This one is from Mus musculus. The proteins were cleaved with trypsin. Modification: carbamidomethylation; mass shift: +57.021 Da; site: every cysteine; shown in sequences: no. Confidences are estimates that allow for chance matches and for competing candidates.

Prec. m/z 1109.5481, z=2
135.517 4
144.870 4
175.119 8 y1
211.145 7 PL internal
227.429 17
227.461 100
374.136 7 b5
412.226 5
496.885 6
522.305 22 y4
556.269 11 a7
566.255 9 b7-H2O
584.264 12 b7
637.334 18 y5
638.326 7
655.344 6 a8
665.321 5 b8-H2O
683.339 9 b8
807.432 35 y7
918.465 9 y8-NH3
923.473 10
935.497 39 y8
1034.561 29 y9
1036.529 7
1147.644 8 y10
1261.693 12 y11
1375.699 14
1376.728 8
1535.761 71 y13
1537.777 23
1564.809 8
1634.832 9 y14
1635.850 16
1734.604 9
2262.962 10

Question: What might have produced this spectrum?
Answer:
  GDSGGPLVCNNLVQGIDSFIR [99%]

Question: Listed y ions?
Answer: y1, y4, y5, y7, y8, y9, y10, y11, y13 and y14.

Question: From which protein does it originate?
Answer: Neutrophil elastase (Elane, Q3UP87), residues 200 to 220.